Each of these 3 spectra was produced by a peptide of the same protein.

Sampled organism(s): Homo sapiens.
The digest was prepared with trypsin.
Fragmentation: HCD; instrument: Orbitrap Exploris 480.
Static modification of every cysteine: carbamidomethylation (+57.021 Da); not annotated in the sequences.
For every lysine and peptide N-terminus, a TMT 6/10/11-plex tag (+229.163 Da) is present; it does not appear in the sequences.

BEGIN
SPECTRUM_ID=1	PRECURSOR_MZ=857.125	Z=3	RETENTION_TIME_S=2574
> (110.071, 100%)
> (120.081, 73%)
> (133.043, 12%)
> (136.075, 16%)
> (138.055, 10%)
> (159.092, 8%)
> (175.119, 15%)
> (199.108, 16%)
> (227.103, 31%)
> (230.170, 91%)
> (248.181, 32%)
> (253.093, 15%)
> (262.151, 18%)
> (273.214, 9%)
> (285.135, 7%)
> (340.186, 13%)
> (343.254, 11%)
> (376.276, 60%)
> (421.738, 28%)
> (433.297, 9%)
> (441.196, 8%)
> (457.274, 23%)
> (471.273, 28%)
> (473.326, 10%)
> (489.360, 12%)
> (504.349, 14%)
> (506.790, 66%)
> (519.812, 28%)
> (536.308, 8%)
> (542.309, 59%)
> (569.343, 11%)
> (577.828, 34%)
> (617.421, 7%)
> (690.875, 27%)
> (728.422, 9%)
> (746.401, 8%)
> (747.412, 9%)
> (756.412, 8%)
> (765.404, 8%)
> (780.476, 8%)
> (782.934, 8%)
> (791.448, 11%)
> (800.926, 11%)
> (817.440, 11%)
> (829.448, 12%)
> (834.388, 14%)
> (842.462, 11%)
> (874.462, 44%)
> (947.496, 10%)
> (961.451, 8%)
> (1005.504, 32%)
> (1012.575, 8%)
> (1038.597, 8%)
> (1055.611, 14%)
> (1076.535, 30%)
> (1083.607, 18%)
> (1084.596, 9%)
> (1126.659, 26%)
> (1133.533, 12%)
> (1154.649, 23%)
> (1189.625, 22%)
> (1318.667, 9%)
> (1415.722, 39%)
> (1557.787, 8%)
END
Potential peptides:
#1 RDVQNVAAAPELAMGALELESR	near certain, 99%
Matched peaks:
cleaved tag	230.170
b7++	506.790
b8++	542.309
y8	874.462
y13	1415.722
b9++	577.828
y9	1005.504
PE internal	227.103
y10	1076.535
b6++	471.273
b5++	421.738
b11++	690.875
a9	1126.659
b9	1154.649
y11	1189.625
b8	1083.607
y2	262.151
PE-CO internal	199.108
y1	175.119
a8	1055.611
PEL internal	340.186
b5	842.462
y7	817.440
y12	1318.667
b12++	747.412
b4	728.422
y6	746.401
b7	1012.575
y15	1557.787
b13++	782.934

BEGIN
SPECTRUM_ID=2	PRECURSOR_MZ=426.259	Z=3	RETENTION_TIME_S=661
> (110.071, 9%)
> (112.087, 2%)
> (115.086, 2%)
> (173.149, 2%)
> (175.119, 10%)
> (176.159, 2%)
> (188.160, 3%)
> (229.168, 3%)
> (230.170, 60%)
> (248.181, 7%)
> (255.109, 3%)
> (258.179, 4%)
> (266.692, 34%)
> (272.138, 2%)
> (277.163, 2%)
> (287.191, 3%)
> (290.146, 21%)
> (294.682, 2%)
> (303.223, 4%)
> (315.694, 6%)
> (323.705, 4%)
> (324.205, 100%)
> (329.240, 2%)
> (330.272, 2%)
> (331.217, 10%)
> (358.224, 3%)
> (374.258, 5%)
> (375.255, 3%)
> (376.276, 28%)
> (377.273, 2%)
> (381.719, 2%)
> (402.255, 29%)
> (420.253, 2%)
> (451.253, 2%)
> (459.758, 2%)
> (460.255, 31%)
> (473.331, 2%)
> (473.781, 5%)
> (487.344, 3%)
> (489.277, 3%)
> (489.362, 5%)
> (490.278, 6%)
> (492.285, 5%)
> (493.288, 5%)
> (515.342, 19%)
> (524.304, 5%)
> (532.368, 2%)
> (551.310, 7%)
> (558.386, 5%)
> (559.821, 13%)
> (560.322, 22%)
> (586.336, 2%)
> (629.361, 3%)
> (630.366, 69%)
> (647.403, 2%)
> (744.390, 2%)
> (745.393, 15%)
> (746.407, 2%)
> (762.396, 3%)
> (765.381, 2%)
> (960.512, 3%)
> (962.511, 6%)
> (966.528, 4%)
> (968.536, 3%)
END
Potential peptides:
#1 TALDDRK	near certain, 98%
Matched peaks:
y3++	324.205
b4	630.366
cleaved tag	230.170
y2++	266.692
b2	402.255
y1	376.276
b3	515.342
b5	745.393
b1	331.217
y3-NH3++	315.694
a2	374.258
y6++	473.781
a1	303.223
y2-NH3++	258.179
a3	487.344
DR internal	272.138
immonium R-NH3	112.087
b6++	451.253
y4++	381.719
y3	647.403
prec-H2O+++	420.253

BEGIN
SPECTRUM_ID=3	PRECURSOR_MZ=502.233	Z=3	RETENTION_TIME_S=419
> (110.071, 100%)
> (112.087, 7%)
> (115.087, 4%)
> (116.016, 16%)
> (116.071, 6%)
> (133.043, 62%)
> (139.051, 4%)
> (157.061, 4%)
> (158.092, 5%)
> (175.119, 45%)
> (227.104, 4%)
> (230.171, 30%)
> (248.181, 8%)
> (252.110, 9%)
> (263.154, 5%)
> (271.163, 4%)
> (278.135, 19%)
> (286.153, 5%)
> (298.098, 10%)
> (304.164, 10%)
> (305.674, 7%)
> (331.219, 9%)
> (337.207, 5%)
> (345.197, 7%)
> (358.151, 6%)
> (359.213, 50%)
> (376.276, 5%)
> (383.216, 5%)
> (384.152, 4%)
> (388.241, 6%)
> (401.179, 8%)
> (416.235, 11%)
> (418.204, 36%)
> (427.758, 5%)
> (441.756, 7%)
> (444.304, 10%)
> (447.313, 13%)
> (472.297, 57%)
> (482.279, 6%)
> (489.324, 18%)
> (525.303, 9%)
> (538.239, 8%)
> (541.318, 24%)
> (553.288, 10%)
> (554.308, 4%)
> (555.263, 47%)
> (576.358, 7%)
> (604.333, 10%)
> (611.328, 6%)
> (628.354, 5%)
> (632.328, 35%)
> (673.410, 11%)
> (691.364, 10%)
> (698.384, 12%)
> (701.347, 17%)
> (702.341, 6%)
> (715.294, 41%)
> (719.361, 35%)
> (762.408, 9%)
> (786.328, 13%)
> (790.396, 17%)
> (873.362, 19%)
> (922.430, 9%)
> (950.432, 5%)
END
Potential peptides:
#1 ELCSACHNER	near certain, 99%
Matched peaks:
immonium H	110.071
immonium C(cam)	133.043
b2	472.297
b1	359.213
y4	555.263
y1	175.119
y5	715.294
y3	418.204
b3	632.328
b4	719.361
cleaved tag	230.171
y4++	278.135
y7	873.362
b4-H2O	701.347
b5	790.396
y6	786.328
a4	691.364
a3	604.333
y2	304.164
a2	444.304
CH internal	298.098
a1	331.219
a5	762.408
HN internal	252.110
a6	922.430
y3-NH3	401.179
y4-NH3	538.239
immonium R-NH3	112.087
y5++	358.151
b6	950.432
y1-NH3	158.092
y2-H2O	286.153

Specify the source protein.
Sulfhydryl oxidase 1 (QSOX1, O00391).

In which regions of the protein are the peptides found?
TALDDRK (373-379), ELCSACHNER (507-516), RDVQNVAAAPELAMGALELESR (553-574).

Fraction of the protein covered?
Of the 747 residues in the protein, the peptides cover 39, or 5%.